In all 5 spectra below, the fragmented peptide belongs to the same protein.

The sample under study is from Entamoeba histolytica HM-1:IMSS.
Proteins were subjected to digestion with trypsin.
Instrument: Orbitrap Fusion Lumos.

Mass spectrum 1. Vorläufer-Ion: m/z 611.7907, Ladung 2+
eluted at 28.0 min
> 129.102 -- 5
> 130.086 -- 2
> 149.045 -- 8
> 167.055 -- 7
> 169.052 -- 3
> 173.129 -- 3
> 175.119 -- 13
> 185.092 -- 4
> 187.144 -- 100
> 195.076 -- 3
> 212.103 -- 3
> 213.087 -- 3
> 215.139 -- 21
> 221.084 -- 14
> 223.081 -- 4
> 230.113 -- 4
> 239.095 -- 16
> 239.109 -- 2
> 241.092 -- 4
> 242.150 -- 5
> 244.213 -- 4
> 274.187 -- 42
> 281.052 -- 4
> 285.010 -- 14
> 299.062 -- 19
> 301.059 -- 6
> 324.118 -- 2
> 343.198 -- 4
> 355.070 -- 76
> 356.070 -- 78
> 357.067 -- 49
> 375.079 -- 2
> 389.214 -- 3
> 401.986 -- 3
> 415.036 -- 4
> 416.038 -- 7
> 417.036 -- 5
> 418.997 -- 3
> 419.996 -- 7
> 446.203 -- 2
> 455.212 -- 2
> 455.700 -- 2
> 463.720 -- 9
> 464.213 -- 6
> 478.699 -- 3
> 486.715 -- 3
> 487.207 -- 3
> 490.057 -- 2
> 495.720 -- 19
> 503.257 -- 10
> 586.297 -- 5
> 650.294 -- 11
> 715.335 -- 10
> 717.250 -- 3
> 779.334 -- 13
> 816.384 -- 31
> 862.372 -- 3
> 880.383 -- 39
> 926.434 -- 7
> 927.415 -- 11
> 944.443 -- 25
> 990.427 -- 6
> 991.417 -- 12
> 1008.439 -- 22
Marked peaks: 175.119 y1 +R | 274.187 y2 +V | 389.214 y3 +D | 503.257 y4 +N | 650.294 y5 +M(+15.99) | 779.334 y6 +E | 880.383 y7 +T | 1008.439 y8 +Q | 215.139 b2 +TL | 343.198 b3 +Q | 586.297 y5-CH4SO | 715.335 y6-CH4SO | 816.384 y7-CH4SO | 862.372 y7-H2O | 944.443 y8-CH4SO | 990.427 y8-H2O | 991.417 y8-NH3 | 495.720 y8-H2O++ | 187.144 a2
Sequences that fit:
1) TLQTEM(+15.99)NDVR - near certain, 99%

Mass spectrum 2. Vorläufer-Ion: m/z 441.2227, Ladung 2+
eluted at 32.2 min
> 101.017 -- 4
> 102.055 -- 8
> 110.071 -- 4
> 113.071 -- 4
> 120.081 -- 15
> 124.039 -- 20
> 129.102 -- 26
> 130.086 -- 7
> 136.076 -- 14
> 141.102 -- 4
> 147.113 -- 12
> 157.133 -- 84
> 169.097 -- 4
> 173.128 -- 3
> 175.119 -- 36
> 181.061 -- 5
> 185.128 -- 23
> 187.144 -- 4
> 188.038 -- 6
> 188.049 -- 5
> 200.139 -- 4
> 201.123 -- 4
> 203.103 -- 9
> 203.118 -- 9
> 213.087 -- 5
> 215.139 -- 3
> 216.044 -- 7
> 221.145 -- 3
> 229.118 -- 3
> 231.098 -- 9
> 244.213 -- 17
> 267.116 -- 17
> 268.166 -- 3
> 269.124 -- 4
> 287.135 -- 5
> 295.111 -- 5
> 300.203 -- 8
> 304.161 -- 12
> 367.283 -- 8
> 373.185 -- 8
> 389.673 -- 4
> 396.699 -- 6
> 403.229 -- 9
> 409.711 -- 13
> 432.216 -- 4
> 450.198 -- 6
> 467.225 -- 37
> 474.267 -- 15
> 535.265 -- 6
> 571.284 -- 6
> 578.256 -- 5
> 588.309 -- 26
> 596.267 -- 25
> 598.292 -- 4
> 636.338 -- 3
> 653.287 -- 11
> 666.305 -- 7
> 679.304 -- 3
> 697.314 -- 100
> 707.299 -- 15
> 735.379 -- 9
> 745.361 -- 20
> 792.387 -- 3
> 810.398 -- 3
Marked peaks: 175.119 y1 +R | 304.161 y2 +E | 467.225 y3 +Y | 596.267 y4 +E | 697.314 y5 +T | 810.398 y6 +L | 185.128 b2 +AL | 287.135 y2-NH3 | 450.198 y3-NH3 | 578.256 y4-H2O | 679.304 y5-H2O | 792.387 y6-H2O | 396.699 y6-H2O++ | 268.166 b3-H2O | 157.133 a2 | 432.216 p-H2O++ | 187.144 int(LT-CO) | 203.103 int(TE-CO) | 213.087 int(TE-H2O) | 215.139 int(LT) | 231.098 int(TE) | 102.055 immonium E | 136.076 immonium Y
Sequences that fit:
1) ALTEYER - near certain, 99%
Apparently also in the isolation window: M(+15.99)FNAVER (2+), giving 295.111 b2 | 403.229 y3 | 474.267 y4 | 588.309 y5 | 735.379 y6

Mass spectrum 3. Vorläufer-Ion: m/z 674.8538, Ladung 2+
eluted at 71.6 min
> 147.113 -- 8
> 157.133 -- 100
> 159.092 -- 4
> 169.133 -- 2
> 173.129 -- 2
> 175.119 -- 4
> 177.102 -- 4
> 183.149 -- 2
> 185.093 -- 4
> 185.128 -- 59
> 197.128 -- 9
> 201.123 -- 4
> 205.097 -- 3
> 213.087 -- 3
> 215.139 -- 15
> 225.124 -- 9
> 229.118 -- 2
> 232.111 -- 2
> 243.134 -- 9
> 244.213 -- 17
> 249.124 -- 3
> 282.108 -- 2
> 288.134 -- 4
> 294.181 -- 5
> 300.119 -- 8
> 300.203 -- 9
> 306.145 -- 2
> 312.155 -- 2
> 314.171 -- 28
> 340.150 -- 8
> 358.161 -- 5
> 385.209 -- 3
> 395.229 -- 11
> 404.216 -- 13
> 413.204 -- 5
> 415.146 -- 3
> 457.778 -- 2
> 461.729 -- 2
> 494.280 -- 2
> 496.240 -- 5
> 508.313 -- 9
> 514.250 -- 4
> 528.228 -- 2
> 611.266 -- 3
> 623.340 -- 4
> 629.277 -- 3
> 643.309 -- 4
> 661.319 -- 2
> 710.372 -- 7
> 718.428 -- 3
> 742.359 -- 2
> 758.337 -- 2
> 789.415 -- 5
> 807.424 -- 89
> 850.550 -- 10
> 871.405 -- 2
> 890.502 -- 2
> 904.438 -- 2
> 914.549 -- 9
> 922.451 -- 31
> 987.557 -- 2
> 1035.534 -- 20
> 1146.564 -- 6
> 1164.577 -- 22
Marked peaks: 147.113 y1 +K | 294.181 y2 +F | 395.229 y3 +T | 508.313 y4 +L | 623.340 y5 +D | 710.372 y6 +S | 807.424 y7 +P | 404.216 y7++ | 922.451 y8 +D | 461.729 y8++ | 1035.534 y9 +L | 1164.577 y10 +E | 185.128 b2 +AI | 314.171 b3 +E | 789.415 y7-H2O | 904.438 y8-H2O | 1146.564 y10-H2O | 157.133 a2 | 185.093 int(PS) | 197.128 int(LT-H2O) | 201.123 int(LD-CO) | 213.087 int(DP) | 215.139 int(LT) | 225.124 int(IE-H2O) | 229.118 int(LD) | 243.134 int(IE) | 249.124 int(TF) | 282.108 int(DPS-H2O) | 300.119 int(DPS) | 340.150 int(ELD-H2O) | 358.161 int(ELD) | 413.204 int(LDPS) | 415.146 int(DPSD) | 514.250 int(PSDLT) | 661.319 int(PSDLTF)
Sequences that fit:
1) AIELDPSDLTFK - near certain, 99%

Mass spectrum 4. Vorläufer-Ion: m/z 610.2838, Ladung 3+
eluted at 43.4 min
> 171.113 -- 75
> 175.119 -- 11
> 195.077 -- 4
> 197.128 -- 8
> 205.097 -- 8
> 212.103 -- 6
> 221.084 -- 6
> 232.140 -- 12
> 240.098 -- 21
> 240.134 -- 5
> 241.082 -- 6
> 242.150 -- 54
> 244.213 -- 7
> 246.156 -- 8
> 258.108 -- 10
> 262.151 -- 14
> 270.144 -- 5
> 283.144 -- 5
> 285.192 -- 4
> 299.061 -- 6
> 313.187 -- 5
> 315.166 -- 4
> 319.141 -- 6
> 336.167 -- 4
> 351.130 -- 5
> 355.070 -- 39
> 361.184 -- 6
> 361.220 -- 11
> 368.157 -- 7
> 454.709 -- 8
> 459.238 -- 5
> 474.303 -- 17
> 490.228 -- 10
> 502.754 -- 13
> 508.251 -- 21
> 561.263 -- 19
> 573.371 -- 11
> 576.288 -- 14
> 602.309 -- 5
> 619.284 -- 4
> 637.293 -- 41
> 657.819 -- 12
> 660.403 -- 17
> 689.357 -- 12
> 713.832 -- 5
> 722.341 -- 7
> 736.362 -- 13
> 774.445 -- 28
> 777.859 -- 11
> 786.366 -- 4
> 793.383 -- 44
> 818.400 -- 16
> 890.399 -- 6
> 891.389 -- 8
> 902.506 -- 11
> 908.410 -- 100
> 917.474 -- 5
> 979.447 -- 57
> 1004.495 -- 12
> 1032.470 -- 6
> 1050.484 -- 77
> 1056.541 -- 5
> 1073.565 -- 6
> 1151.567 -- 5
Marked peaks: 175.119 y1 +R | 246.156 y2 +A | 561.263 y5 +GEE | 689.357 y6 +K | 818.400 y7 +E | 917.474 y8 +V | 459.238 y8++ | 1004.495 y9 +S | 502.754 y9++ | 1151.567 y10 +F | 576.288 y10++ | 657.819 y11++ +Y | 722.341 y12++ +E | 786.366 y13++ +Q | 258.108 b2 +EQ | 713.832 y12-NH3++ | 777.859 y13-NH3++ | 240.098 b2-H2O | 241.082 b2-NH3 | 368.157 b3-H2O | 315.166 int(EKG)
Sequences that fit:
1) EQQEYFSVEKGEEAR - near certain, 99%
Apparently also in the isolation window: FGNQNSVLVSR (2+), giving 205.097 b2 | 262.151 y2 | 319.141 b3 | 361.220 y3 | 474.303 y4 | 573.371 y5 | 660.403 y6 | 774.445 y7 | 902.506 y8 | 1073.565 y10

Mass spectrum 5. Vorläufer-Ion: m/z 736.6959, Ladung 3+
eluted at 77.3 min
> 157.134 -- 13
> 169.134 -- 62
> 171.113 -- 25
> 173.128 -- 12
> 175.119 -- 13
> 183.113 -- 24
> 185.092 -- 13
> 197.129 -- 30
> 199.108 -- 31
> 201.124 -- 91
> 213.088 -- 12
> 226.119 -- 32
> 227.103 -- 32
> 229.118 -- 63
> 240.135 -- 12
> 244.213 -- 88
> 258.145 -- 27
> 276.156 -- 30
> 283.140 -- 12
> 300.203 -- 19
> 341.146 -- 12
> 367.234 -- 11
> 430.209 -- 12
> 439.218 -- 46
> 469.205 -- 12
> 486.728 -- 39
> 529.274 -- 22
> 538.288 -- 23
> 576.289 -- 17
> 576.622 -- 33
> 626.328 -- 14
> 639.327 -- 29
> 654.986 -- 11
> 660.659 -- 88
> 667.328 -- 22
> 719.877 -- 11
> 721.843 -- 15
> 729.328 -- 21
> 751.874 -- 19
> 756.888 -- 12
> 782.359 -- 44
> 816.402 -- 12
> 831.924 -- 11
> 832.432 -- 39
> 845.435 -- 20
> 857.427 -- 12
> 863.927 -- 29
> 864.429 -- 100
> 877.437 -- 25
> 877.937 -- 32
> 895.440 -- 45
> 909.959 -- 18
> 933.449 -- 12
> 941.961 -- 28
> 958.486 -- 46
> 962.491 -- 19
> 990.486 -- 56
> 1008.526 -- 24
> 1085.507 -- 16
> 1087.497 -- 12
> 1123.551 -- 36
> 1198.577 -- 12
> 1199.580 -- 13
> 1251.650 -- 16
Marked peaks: 276.156 y2 +EK | 439.218 y3 +Y | 538.288 y4 +V | 667.328 y5 +E | 782.359 y6 +D | 895.440 y7 +L | 1008.526 y8 +I | 1123.551 y9 +D | 1251.650 y10 +K | 626.328 y10++ | 877.437 y14++ | 941.961 y15++ +E | 990.486 y16++ +P | 660.659 y16+++ | 229.118 b2 +ID | 258.145 y2-H2O | 845.435 y14-CH4SO++ | 909.959 y15-CH4SO++ | 933.449 y15-NH3++ | 958.486 y16-CH4SO++ | 201.124 a2 | 341.146 int(PEN) | 469.205 int(PENQ) | 729.328 int(PENQM(+15.99)L) | 877.937 y14++ isotope
Sequences that fit:
1) IDPENQM(+15.99)LKDILDEVYEK - near certain, 99%

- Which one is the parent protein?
  TPR repeat protein (EHI_023300, C4LUP1).

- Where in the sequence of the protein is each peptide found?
  IDPENQMLKDILDEVYEK (104-121), TLQTEMNDVR (166-175), AIELDPSDLTFK (271-282), EQQEYFSVEKGEEAR (369-383), ALTEYER (466-472).

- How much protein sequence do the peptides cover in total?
  62/564 residues (11%).